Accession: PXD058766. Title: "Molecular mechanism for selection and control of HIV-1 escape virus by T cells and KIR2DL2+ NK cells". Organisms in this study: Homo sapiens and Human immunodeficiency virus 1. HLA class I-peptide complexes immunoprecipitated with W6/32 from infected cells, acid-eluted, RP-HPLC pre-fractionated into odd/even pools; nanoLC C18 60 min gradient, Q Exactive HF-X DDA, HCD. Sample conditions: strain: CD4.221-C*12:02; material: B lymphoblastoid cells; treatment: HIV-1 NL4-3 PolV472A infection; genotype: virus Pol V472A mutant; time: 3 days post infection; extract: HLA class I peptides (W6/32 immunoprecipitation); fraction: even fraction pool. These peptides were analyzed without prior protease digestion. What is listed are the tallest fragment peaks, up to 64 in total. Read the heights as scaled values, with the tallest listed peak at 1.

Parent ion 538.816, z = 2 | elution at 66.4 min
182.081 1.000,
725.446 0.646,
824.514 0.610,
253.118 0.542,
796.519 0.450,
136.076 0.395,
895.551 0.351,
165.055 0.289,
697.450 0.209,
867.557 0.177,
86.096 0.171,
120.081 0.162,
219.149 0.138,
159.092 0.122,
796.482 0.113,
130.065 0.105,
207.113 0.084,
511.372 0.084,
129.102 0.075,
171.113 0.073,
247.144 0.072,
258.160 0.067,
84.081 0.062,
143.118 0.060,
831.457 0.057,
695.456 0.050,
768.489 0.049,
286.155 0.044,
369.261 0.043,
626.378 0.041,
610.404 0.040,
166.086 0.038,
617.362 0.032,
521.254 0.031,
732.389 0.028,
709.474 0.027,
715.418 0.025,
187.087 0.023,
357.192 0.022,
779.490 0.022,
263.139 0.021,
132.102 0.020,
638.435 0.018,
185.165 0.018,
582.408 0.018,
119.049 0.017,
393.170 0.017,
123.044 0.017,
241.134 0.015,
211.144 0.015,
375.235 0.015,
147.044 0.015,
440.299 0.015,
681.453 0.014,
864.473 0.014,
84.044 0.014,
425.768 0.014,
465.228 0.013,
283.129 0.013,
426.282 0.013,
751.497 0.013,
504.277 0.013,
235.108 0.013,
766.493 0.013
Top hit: VLRGIWVAY
Reliability: 99%
Explained intensity: 72%
Bond coverage: 6 of 8
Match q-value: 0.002
Species: Homo sapiens
Observed mass: 1075.617 Da
Residues the ladder does not order: V1-L2, I5-W6
Matched peaks: 182.081 -> y1 | 725.446 -> b6 | 824.514 -> b7 | 253.118 -> y2 | 796.519 -> a7 | 136.076 -> immonium Y | 895.551 -> b8 | 697.450 -> a6 | 867.557 -> a8 | 86.096 -> immonium L/I | 159.092 -> immonium W | 171.113 -> GI internal | 258.160 -> WV-CO internal | 143.118 -> GI-CO internal | 286.155 -> WV internal | 369.261 -> b3 | 357.192 -> GIW internal | 185.165 -> a2 | 440.299 -> LRGI internal | 864.473 -> y7 | 426.282 -> b4 | 235.108 -> y2-H2O